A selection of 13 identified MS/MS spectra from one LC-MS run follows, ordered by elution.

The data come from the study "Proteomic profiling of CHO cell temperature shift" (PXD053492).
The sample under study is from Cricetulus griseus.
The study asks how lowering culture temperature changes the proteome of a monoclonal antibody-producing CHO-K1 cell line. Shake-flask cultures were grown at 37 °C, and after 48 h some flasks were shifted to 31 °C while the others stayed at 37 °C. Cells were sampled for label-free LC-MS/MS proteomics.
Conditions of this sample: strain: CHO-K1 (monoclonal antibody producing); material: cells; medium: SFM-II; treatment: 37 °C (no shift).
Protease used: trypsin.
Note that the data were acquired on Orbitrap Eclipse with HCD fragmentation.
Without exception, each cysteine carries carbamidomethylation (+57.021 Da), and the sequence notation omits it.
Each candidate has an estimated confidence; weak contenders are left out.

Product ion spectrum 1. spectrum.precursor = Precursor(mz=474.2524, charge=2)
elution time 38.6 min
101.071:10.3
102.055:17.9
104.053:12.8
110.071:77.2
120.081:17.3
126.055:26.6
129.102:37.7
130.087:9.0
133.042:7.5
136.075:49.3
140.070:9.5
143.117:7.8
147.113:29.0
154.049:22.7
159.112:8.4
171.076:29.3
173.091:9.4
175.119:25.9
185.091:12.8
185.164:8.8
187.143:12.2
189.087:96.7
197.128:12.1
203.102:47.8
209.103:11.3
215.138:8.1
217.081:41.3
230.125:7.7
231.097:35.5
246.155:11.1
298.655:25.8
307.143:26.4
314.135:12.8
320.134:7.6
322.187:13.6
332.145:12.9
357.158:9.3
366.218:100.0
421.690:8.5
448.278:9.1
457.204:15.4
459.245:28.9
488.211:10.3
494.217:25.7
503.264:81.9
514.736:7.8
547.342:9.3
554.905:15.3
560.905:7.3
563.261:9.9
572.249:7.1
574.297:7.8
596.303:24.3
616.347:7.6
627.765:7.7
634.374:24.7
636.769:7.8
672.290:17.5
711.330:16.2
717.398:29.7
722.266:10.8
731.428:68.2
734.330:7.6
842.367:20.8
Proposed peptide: SEPSVSITK, probability 99%
PTMs: none | Formula: C40H70N10O16 | Bonds covered: 5 of 8
Fragment matches:
immonium E: 102.055
y1-H2O: 129.102
y1-NH3: 130.087
y1: 147.113
a2: 189.087
b2: 217.081
b3: 314.135
y7^2: 366.218
y4: 448.278
y5: 547.342
y6: 634.374
y7: 731.428
Probably mixed in: SEEAHAEDSVMDHHFR, 4+, precursor 474.95. Ions: y1 175.119, y2 322.187, y3 459.245, y4 596.303, y5 711.330, y6 842.367

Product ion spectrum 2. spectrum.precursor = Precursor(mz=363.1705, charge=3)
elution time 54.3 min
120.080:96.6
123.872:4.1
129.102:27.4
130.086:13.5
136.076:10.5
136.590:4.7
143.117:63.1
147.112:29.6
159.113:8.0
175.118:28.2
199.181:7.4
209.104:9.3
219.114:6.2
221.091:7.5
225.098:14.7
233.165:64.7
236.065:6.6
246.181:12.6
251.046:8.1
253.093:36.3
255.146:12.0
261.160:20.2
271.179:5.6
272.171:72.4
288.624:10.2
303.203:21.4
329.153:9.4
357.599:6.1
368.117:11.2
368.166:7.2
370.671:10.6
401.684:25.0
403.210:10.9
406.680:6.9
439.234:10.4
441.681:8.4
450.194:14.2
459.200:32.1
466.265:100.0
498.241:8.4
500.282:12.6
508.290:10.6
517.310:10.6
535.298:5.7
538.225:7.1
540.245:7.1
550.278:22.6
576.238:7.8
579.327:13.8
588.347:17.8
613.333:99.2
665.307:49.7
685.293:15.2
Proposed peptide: GLDHDFMPR, probability 99%
PTMs: none | Formula: C47H70N14O14S | Bonds covered: 7 of 8
Fragment matches:
immonium F: 120.080
y2^2: 136.590
a2: 143.117
y1: 175.118
y2-NH3: 255.146
y2: 272.171
DHD internal: 368.117
y6^2: 401.684
y3: 403.210
y7-H2O^2: 450.194
y7^2: 459.200
b5: 538.225
y4: 550.278
y5: 665.307
b6: 685.293

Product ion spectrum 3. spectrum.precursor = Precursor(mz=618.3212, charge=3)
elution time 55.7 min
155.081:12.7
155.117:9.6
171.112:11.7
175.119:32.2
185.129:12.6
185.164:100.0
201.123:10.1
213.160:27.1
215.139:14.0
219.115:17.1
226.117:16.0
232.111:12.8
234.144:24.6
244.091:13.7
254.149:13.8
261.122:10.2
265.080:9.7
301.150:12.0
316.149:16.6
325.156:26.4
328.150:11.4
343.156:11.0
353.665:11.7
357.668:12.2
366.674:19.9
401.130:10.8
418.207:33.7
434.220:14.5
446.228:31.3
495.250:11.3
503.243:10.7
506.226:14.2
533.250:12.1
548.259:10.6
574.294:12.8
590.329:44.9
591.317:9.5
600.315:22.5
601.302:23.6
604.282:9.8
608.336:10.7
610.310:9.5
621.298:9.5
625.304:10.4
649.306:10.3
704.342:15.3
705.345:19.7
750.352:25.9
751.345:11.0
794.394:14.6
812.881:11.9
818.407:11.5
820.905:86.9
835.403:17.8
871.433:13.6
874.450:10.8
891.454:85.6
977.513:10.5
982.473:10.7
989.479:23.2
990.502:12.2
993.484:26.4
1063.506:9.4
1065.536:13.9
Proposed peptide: LVPQAHNTTPGEFNISK, probability 90%
PTMs: none | Formula: C82H129N23O26 | Bonds covered: 5 of 16
Fragment matches:
a2: 185.164
b2: 213.160
y2: 234.144
y8^2: 446.228
PQAHN internal: 548.259
y5-H2O: 590.329
y5-NH3: 591.317
y5: 608.336
PQAHNT internal: 649.306
y7: 794.394
y15^2: 820.905
y8: 891.454

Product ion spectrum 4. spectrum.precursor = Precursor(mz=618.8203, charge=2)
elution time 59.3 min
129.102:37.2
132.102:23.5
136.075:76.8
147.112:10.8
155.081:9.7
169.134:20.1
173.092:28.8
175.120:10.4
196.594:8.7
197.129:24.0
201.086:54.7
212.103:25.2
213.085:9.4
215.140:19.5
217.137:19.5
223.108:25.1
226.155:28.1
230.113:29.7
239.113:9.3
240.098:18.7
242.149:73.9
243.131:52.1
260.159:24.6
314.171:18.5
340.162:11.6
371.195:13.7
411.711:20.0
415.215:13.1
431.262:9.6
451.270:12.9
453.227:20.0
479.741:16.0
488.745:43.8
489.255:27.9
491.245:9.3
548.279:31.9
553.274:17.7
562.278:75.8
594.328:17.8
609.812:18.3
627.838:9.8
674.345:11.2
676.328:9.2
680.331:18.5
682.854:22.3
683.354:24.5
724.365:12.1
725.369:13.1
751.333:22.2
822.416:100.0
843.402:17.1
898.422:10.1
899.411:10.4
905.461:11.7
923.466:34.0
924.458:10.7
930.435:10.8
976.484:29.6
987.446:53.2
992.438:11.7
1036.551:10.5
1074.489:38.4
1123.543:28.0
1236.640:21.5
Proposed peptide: AEITPMYGVQK, probability 90%
PTMs: none | Formula: C55H89N13O17S | Bonds covered: 7 of 10
Fragment matches:
y1-H2O: 129.102
immonium Y: 136.075
y1: 147.112
a2: 173.092
b2: 201.086
b3: 314.171
y7^2: 411.711
b4: 415.215
y4: 431.262
y8-H2O^2: 453.227
y5: 594.328
precursor-H2O^2: 609.812
y6: 725.369
y7: 822.416
y8-H2O: 905.461
y8: 923.466
y9: 1036.551
Probably mixed in: YSGSYNDYLR, 2+, precursor 619.27. Ions: y1 175.120, y3 451.270, y6 843.402, y7 930.435, y9 1074.489

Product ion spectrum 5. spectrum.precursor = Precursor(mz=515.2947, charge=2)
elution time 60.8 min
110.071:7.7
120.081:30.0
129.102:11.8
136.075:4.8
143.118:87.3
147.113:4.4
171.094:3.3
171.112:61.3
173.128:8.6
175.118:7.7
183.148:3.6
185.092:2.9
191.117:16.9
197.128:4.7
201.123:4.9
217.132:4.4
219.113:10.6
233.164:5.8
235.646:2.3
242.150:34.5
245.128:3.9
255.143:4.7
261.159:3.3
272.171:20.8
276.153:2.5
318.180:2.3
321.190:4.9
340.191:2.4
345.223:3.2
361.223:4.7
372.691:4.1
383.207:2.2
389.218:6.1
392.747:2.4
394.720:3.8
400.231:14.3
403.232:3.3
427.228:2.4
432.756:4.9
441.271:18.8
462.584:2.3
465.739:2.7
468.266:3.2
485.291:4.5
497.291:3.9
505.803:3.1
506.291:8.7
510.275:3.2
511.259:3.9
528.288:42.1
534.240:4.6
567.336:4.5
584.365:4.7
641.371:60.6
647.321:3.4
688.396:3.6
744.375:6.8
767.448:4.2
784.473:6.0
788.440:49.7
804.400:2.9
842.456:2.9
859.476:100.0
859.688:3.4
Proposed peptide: AVAFLQQPR, probability 99%
PTMs: none | Formula: C47H76N14O12 | Bonds covered: 7 of 8
Fragment matches:
immonium F: 120.081
a2: 143.118
b2: 171.112
y1: 175.118
AF-CO internal: 191.117
AF internal: 219.113
FL-CO internal: 233.164
b3: 242.150
y2-NH3: 255.143
FL internal: 261.159
y2: 272.171
VAF internal: 318.180
y5^2: 321.190
a4: 361.223
y3-NH3: 383.207
b4: 389.218
y6^2: 394.720
y3: 400.231
precursor-H2O^2: 506.291
y4-H2O: 510.275
y4-NH3: 511.259
y4: 528.288
y5: 641.371
y6: 788.440
y7-NH3: 842.456
y7: 859.476

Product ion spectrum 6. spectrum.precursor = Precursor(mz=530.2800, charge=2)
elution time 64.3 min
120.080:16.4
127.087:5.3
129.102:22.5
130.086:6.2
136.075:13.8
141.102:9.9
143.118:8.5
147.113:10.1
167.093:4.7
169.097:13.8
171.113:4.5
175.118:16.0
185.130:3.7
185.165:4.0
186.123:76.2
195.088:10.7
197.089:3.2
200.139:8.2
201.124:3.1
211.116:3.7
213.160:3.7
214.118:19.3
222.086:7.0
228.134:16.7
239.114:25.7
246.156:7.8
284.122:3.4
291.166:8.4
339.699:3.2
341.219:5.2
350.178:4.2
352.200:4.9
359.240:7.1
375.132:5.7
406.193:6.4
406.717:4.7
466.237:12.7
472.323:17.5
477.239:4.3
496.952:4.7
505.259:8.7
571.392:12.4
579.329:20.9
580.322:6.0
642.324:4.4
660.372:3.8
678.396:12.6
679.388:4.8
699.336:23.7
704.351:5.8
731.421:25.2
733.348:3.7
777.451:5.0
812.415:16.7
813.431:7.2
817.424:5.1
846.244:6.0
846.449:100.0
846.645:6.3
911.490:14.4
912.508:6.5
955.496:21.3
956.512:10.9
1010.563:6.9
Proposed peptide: NVDCVLLAR, probability 99%
PTMs: only the fixed ones | Formula: C44H78N14O14S | Bonds covered: 7 of 8
Fragment matches:
y1: 175.118
a2: 186.123
b2-NH3: 197.089
b2: 214.118
y2: 246.156
y3: 359.240
VDC internal: 375.132
y4: 472.323
y5: 571.392
y6: 731.421
y7: 846.449

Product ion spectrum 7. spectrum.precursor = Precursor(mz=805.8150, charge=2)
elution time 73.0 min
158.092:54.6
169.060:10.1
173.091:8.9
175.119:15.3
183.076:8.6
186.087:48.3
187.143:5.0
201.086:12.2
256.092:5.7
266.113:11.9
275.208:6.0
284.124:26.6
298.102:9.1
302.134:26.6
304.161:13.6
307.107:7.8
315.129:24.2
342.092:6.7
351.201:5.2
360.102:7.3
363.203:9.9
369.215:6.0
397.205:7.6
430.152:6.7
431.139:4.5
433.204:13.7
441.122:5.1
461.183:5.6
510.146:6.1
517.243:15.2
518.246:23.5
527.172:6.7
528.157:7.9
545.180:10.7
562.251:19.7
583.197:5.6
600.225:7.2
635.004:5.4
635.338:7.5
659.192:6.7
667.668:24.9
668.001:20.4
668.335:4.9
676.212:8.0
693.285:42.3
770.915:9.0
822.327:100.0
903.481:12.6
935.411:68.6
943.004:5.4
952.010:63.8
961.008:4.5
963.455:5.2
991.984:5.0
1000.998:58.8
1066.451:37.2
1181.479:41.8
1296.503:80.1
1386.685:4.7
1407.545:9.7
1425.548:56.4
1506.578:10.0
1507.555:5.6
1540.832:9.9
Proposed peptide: NAEDDMIEMEEER, probability 99%
PTMs: none | Formula: C62H99N17O29S2 | Bonds covered: 11 of 12
Fragment matches:
a2: 158.092
b2-NH3: 169.060
AE-CO internal: 173.091
y1: 175.119
AE-H2O internal: 183.076
b2: 186.087
AE internal: 201.086
b3-NH3: 298.102
y2: 304.161
b3: 315.129
EDD-H2O internal: 342.092
EDD internal: 360.102
b4: 430.152
AEDD internal: 431.139
y3: 433.204
b5-H2O: 527.172
b5-NH3: 528.157
b5: 545.180
y4: 562.251
b6-NH3: 659.192
y5: 693.285
y6: 822.327
y7: 935.411
y8: 1066.451
y9: 1181.479
y10: 1296.503
y11-H2O: 1407.545
y11: 1425.548

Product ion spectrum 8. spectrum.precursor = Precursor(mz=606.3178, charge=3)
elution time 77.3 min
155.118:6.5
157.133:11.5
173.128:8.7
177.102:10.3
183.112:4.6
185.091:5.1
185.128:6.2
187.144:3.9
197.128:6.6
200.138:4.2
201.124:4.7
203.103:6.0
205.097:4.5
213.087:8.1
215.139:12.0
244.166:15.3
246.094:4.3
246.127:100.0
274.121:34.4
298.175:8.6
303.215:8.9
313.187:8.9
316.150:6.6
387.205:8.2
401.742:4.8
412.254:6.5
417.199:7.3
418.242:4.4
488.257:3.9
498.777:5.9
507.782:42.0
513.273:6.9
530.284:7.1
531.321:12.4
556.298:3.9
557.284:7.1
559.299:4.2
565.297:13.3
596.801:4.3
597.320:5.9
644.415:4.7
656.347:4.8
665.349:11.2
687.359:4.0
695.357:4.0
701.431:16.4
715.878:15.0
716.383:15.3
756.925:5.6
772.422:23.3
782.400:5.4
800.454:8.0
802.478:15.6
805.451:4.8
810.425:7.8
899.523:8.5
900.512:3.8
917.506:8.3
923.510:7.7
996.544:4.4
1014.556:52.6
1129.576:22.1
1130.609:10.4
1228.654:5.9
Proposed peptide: CILTTVDPDTGIIDRK, probability 99%
PTMs: only the fixed ones | Formula: C77H133N21O27S | Bonds covered: 13 of 15
Fragment matches:
TV-CO internal: 173.128
TV-H2O internal: 183.112
DP-CO internal: 185.091
LT-CO internal: 187.144
LT-H2O internal: 197.128
TV internal: 201.124
TT internal: 203.103
DP internal: 213.087
LT internal: 215.139
a2: 246.127
b2: 274.121
y2: 303.215
TVD internal: 316.150
b3: 387.205
y7^2: 401.742
TTVD internal: 417.199
y3: 418.242
b4: 488.257
y9-H2O^2: 498.777
y9^2: 507.782
y4: 531.321
y10-H2O^2: 556.298
y10^2: 565.297
PDTGII internal: 597.320
y5: 644.415
y12-H2O^2: 656.347
y12^2: 665.349
y6: 701.431
y13^2: 715.878
y13^2+i: 716.383
y14^2: 772.422
y7: 802.478
y8: 917.506
y9-H2O: 996.544
y9: 1014.556
y10: 1129.576
y11: 1228.654
Probably mixed in: ALQVLQSIDPK, 2+, precursor 606.35. Ions: b2 185.128, y2 244.166, b3 313.187, b4 412.254, y7 800.454, y8 899.523

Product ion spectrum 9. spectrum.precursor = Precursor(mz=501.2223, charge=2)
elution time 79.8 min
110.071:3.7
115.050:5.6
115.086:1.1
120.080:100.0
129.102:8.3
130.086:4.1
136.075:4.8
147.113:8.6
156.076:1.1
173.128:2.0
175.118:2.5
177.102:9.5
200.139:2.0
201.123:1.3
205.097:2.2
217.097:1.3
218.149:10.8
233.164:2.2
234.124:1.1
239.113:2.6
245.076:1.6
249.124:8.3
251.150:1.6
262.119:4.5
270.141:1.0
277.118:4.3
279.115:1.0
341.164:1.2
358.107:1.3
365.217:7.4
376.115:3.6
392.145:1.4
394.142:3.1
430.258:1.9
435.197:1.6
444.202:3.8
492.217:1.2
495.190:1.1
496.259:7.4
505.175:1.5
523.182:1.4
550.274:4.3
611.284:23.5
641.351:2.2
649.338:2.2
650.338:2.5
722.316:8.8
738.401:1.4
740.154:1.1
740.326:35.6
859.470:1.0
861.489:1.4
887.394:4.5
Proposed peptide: GGFEDMFAK, probability 99%
PTMs: none | Formula: C45H64N10O14S | Bonds covered: 7 of 8
Fragment matches:
b2: 115.050
immonium F: 120.080
y1-H2O: 129.102
y1-NH3: 130.086
y1: 147.113
GF-CO internal: 177.102
y2-H2O: 200.139
y2-NH3: 201.123
GF internal: 205.097
y2: 218.149
a3: 234.124
ED internal: 245.076
FE-CO internal: 249.124
b3: 262.119
FE internal: 277.118
MF internal: 279.115
EDM-H2O internal: 358.107
y3: 365.217
EDM internal: 376.115
FED internal: 392.145
DMF internal: 394.142
y7-H2O^2: 435.197
y7^2: 444.202
precursor-H2O^2: 492.217
y4: 496.259
FEDM internal: 523.182
y5: 611.284
y6-H2O: 722.316
y6: 740.326
y7: 887.394

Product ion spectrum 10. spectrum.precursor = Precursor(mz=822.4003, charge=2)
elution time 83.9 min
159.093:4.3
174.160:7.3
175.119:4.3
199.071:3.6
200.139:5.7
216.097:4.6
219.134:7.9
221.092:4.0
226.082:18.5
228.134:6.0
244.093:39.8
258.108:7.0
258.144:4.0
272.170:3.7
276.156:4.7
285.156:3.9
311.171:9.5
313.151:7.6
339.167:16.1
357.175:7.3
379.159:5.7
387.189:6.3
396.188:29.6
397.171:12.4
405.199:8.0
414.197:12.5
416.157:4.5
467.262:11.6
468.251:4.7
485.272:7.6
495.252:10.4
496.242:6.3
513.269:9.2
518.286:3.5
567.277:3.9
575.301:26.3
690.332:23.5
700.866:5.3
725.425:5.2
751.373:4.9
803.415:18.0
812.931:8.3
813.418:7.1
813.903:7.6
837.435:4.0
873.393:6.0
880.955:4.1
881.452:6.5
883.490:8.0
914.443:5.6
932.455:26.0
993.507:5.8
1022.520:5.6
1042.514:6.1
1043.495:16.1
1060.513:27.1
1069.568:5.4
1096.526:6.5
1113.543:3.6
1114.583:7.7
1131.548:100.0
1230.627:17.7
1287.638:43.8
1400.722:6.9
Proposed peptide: ENLGVAQEIDGLEEK, probability 90%
PTMs: none | Formula: C69H114N18O28 | Bonds covered: 12 of 14
Fragment matches:
NL-CO internal: 200.139
a2: 216.097
b2-H2O: 226.082
NL internal: 228.134
b2: 244.093
QE internal: 258.108
y2-H2O: 258.144
y2: 276.156
NLG internal: 285.156
b3-H2O: 339.167
b3: 357.175
y3-H2O: 387.189
b4-H2O: 396.188
b4-NH3: 397.171
y3: 405.199
b4: 414.197
a5: 485.272
b5-H2O: 495.252
b5-NH3: 496.242
b5: 513.269
y4: 518.286
b6-NH3: 567.277
y5: 575.301
y6: 690.332
y13^2: 700.866
y7: 803.415
precursor-H2O^2: 813.418
precursor-NH3^2: 813.903
y8-H2O: 914.443
y8: 932.455
y9-H2O: 1042.514
y9-NH3: 1043.495
y9: 1060.513
y10-H2O: 1113.543
y10: 1131.548
y11: 1230.627
y12: 1287.638
y13: 1400.722

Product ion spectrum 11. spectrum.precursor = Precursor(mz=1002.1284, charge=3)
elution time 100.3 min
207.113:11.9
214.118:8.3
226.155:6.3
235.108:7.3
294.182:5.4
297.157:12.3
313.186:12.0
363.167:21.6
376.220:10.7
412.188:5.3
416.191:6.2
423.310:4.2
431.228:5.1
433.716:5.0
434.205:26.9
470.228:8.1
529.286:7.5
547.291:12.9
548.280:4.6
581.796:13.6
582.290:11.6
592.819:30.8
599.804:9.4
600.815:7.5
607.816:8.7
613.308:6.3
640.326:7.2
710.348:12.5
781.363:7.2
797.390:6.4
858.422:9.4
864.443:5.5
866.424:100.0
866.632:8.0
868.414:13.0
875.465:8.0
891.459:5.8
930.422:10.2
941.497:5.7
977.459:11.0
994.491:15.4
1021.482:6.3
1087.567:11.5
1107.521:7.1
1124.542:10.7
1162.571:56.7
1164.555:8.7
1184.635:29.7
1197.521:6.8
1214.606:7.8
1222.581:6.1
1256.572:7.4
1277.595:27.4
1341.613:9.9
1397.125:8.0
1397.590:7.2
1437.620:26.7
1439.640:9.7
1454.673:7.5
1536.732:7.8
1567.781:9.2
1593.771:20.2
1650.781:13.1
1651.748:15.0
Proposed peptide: SFQALYTANQMVNVCDPAQPETYSAAK, probability 99%
PTMs: only the fixed ones | Formula: C130H198N34O44S2 | Bonds covered: 13 of 26
Fragment matches:
a2: 207.113
VN internal: 214.118
b2: 235.108
PAQ internal: 297.157
QAL internal: 313.186
b3: 363.167
y4: 376.220
b4-H2O: 416.191
y8^2: 433.716
b4: 434.205
b5-H2O: 529.286
b5: 547.291
y11^2: 581.796
y6: 640.326
b6: 710.348
y8: 866.424
y9-NH3: 977.459
y9: 994.491
b10-NH3: 1107.521
b10: 1124.542
y11: 1162.571
y12: 1277.595
y13: 1437.620
b14: 1567.781

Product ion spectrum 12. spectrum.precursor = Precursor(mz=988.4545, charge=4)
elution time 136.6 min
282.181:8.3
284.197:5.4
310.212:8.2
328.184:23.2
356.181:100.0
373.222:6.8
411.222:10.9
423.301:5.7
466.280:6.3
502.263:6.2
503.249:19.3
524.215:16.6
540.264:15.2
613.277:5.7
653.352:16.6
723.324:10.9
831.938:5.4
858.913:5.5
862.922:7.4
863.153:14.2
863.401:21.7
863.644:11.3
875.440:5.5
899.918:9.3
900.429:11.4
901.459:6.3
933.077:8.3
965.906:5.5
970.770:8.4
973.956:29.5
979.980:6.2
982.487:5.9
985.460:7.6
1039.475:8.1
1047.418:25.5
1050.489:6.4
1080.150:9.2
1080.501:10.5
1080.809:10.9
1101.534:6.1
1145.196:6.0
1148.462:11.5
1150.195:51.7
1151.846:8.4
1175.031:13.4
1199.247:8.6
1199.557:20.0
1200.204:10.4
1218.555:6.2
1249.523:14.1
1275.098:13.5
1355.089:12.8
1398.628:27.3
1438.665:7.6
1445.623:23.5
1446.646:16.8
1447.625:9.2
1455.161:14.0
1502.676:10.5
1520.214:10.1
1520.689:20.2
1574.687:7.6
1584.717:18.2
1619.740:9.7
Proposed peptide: [+42.0106]-AELFPLAEELSCSICLEPFKEPVTTPCGHNFCR, probability 90%
PTMs: acetylation on the N-terminus | Formula: C173H264N44O54S4 | Bonds covered: 14 of 32
Fragment matches:
PLA internal: 282.181
a3: 328.184
b3: 356.181
PFK internal: 373.222
PLAE internal: 411.222
EPFK internal: 502.263
b4: 503.249
y8^2: 524.215
PLAEE internal: 540.264
PLAEEL internal: 653.352
y12^2: 723.324
y16^2: 973.956
y8: 1047.418
y27^3: 1080.150
y9: 1148.462
y29^3: 1150.195
y19^2: 1175.031
y10: 1249.523
y21^2: 1275.098
y22^2: 1355.089
y23^2: 1398.628
y12: 1445.623
y24-NH3^2: 1446.646
y24^2: 1455.161
y13: 1574.687
y27^2: 1619.740

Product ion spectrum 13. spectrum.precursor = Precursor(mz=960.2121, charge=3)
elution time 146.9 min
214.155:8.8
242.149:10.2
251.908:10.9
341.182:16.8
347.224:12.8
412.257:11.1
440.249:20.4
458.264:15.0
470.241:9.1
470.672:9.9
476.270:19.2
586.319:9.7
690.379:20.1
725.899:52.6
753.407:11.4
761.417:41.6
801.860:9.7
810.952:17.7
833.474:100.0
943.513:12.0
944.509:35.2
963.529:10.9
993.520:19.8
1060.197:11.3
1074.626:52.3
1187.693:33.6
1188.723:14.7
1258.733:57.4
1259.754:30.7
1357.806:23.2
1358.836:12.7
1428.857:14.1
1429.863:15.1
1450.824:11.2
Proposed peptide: ALSSVGPVDLLVNNAAVALLQPFLEVTK, probability 90%
PTMs: none | Formula: C132H220N32O39 | Bonds covered: 9 of 27
Fragment matches:
LQ-CO internal: 214.155
LQ internal: 242.149
b4-H2O: 341.182
y3: 347.224
b5-H2O: 440.249
b5: 458.264
y4: 476.270
PFLEV internal: 586.319
y7: 833.474
y8-H2O: 943.513
y8-NH3: 944.509
y9: 1074.626
y10: 1187.693
y11: 1258.733
y12: 1357.806
y13: 1428.857
y13+i: 1429.863